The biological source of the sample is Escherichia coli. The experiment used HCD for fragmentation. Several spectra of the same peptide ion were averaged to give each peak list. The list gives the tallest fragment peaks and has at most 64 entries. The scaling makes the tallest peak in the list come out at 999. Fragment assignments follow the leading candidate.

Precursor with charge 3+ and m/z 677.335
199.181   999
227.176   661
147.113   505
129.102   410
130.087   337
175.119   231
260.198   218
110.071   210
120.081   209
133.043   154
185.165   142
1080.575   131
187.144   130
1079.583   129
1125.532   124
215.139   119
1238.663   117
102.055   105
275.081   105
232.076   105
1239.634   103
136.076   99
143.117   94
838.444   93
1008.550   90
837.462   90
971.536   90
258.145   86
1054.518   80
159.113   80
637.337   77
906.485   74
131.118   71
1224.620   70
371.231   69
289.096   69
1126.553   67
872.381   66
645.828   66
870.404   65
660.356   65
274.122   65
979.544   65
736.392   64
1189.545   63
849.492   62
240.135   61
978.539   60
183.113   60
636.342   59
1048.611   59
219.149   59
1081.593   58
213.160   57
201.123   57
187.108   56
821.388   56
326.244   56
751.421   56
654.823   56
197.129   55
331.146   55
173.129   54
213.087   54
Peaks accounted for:
147.113  y1
260.198  y2
1189.545  y11
227.176  b2
326.244  b3
129.102  y1-H2O
130.087  y1-NH3
371.231  y3-H2O
1054.518  y10-CH4SO
1125.532  y11-CH4SO
1224.620  y12-CH4SO
199.181  a2
275.081  int. C(cam)GG
289.096  int. AC(cam)G
331.146  int. VAC(cam)
102.055  immonium E
133.043  immonium C(cam)
1126.553  y11-CH4SO iso1
Leading candidate: IIVAC(cam)GGAVATSTM(ox)AAEEIK + a sodium ion in place of a proton (+21.982 Da) (site open)
How sure: good, 90%
Other possibilities: none
Source protein: PTS system galactitol-specific EIIB component (gatB, P37188); Residues: 5-24